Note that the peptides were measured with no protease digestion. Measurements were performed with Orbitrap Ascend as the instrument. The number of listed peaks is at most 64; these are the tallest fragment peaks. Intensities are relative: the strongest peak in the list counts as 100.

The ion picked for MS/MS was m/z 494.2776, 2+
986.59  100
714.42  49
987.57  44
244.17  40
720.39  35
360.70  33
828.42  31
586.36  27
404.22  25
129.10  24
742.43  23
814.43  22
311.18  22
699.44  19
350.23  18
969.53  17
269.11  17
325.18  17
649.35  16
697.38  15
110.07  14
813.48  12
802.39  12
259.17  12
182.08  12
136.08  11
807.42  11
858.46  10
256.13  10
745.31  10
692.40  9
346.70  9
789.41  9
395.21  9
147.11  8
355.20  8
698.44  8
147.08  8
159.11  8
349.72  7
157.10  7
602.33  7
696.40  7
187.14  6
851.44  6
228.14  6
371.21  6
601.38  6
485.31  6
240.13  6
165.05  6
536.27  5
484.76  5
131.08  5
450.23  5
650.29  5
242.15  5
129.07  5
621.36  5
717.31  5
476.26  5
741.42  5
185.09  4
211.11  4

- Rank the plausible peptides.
  SSVQTIQPK (99%)

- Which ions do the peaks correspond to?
  m/z 129.10: y1-H2O
m/z 147.08: a2
m/z 147.11: y1
m/z 244.17: y2
m/z 256.13: b3-H2O
m/z 355.20: y3-NH3
m/z 485.31: y4
m/z 586.36: y5
m/z 696.40: y6-H2O
m/z 697.38: y6-NH3
m/z 714.42: y6
m/z 813.48: y7
Likely interfering peptide: HARGNLASY [z=2] - y1 182.08, y2 269.11, b5 536.27, b6 649.35, b7 720.39, y8 851.44